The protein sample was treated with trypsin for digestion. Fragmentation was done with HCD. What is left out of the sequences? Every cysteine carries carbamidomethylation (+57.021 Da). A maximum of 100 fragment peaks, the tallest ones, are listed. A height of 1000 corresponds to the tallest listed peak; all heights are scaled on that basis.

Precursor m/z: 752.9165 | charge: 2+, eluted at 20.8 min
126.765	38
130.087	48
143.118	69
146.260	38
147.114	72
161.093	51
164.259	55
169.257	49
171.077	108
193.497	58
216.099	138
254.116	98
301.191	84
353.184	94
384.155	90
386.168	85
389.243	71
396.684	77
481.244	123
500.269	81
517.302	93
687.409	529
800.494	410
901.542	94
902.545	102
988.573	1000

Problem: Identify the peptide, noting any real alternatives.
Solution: TSTGGISTLGLQELK - secure

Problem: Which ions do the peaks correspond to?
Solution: 130.087 is y(1)-17 | 147.114 is y(1) | 161.093 is a(2) | 171.077 is b(2)-18 | 216.099 is internal TGG | 386.168 is b(5)-18 | 389.243 is y(3) | 517.302 is y(4) | 687.409 is y(6) | 800.494 is y(7) | 901.542 is y(8) | 902.545 is y(8) isotope | 988.573 is y(9)